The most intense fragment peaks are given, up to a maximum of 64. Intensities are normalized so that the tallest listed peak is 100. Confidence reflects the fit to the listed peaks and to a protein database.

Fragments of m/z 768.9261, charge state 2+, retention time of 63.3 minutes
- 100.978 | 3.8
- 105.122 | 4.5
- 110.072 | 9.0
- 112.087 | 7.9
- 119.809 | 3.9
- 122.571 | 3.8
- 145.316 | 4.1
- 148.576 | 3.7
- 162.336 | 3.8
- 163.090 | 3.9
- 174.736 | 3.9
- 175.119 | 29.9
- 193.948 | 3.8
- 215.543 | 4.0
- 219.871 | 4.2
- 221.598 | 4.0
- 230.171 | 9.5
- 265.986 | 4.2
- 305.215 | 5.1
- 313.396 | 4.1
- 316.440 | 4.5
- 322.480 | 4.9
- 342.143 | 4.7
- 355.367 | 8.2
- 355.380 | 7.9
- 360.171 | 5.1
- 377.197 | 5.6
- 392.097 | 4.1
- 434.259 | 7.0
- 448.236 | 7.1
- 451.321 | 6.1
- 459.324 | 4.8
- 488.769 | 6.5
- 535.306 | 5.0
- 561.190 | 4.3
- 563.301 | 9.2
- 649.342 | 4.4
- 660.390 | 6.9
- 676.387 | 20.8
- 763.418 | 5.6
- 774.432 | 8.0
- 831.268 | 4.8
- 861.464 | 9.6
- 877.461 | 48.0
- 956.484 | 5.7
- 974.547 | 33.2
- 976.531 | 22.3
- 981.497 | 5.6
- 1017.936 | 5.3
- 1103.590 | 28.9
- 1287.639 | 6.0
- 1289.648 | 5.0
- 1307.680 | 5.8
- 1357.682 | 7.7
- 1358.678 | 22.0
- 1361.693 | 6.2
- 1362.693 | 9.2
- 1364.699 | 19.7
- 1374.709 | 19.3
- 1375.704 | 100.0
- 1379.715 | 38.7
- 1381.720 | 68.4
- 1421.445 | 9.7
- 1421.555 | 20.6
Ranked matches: {"[+304.2071]-EELSNVLAAMR": "99%"}
PTMs: a TMTpro tag on the N-terminus; Monoisotopic mass: 1535.8302 Da; Error: +4.8 ppm; Explained intensity: 35%; Backbone bonds with an ion: 9 of 10; Source protein: Large ribosomal subunit protein eL36 (Rpl36, P47964); Species: Mus musculus; Residues whose order the peaks leave open: A9-M10
Peak annotations: 175.119 y1 | 377.197 y3 | 448.236 y4 | 660.390 y6 | 774.432 y7 | 861.464 y8 | 974.547 y9 | 1103.590 y10 | 434.259 b1 | 563.301 b2 | 676.387 b3 | 763.418 b4 | 877.461 b5 | 976.531 b6 | 360.171 y3-17 | 535.306 a2 | 112.087 Imm-R-17 | 305.215 cleaved tag

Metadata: This sample is of Mus musculus origin. Recorded for this sample: run type: fraction series; material: white adipose tissue; fraction: basic pH reverse phase fraction 40. For digestion, trypsin was used. The spectra come from Q Exactive HF, and fragmentation was by HCD.